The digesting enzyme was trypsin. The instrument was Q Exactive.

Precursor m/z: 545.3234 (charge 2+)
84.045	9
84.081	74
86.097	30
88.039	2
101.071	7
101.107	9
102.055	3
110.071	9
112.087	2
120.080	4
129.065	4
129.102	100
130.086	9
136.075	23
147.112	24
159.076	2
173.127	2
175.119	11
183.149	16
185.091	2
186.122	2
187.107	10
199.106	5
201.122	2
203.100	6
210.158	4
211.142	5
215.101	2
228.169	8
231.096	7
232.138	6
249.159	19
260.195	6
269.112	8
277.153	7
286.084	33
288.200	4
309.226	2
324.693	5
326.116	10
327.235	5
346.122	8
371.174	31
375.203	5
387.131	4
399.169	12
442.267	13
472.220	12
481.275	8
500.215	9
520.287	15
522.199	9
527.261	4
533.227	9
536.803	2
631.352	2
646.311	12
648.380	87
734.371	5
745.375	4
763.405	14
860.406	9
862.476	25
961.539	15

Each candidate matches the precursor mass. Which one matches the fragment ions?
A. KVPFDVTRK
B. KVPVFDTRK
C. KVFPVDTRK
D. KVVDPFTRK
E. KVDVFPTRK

D (KVVDPFTRK).

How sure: 99%
Peak labels: 147.11 y(1), 648.38 y(5), 324.69 y(5)(2+), 763.41 y(6), 862.48 y(7), 961.54 y(8), 481.28 y(8)(2+), 228.17 b(2), 327.24 b(3), 442.27 b(4), 129.10 y(1)-H2O, 130.09 y(1)-NH3, 631.35 y(5)-NH3, 210.16 b(2)-H2O, 211.14 b(2)-NH3, 309.23 b(3)-H2O, 101.11 a(1), 536.80 precursor-NH3(2+), 84.08 imm K-NH3, 88.04 imm D, 112.09 imm R-NH3, 120.08 imm F